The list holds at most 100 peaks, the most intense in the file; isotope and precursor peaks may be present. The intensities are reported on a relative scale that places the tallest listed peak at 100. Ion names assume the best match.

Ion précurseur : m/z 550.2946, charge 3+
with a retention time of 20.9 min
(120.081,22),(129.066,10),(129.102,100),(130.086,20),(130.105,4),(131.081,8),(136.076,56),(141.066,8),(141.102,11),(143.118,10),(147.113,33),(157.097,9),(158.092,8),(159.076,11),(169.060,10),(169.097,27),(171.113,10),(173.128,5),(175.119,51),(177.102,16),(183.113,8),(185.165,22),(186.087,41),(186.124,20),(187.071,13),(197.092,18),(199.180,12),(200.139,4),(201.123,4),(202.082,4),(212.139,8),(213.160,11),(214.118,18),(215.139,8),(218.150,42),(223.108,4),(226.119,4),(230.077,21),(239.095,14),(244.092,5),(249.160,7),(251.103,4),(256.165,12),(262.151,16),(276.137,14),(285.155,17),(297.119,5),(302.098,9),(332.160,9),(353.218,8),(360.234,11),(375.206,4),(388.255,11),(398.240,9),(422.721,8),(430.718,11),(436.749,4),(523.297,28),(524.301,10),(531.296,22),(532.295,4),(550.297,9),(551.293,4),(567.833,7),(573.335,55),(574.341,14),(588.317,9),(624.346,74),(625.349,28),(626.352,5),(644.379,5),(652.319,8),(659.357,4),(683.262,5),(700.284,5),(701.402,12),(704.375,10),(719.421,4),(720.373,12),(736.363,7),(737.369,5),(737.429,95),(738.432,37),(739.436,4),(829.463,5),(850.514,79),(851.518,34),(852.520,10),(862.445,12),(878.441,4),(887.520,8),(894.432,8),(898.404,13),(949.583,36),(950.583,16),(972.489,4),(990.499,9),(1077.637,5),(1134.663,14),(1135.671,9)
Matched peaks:
ion	m/z
immonium Y	136.08
y1-NH3+	158.09
y1+	175.12
a2+	186.12
b2-NH3+	197.09
b2+	214.12
int(GEG)	244.09
y3++	262.15
int(GQV)	285.16
int(DGE)	302.10
y2+	360.23
int(GQVL)	398.24
y3+	523.30
y3+ isotope	524.30
y9++	567.83
y4+	624.35
y4+ isotope	625.35
y4+ 2nd isotope	626.35
b7-NH3+	683.26
b7+	700.28
y5-H2O+	719.42
y5+	737.43
y5+ isotope	738.43
y5+ 2nd isotope	739.44
y6+	850.51
y6+ isotope	851.52
y6+ 2nd isotope	852.52
b9-H2O+	894.43
y7+	949.58
y7+ isotope	950.58
y8+	1077.64
y9+	1134.66
y9+ isotope	1135.67
Best match: VNDGEGQVLLTYK[+57.0215]R, probability 90%
Modifications: carbamidomethylation on K13; Formula: C71H117N21O24; Precursor mass error: +2.4 ppm; Share of listed intensity explained: 46%; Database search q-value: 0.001; Species: Roseburia intestinalis; Neutral mass: 1647.862 Da

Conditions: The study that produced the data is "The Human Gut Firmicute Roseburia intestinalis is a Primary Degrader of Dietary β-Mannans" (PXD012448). Sample organism: Roseburia intestinalis L1-82. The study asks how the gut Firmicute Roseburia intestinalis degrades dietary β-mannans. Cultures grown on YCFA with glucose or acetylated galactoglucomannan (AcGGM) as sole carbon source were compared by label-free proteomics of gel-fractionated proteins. Sample details: strain: L1-82; genome: PRJNA30005; medium: YCFA with 0.5% glucose; time: mid-exponential phase. Cleavage enzyme: trypsin. The instrument was Q Exactive, and the fragmentation method was HCD.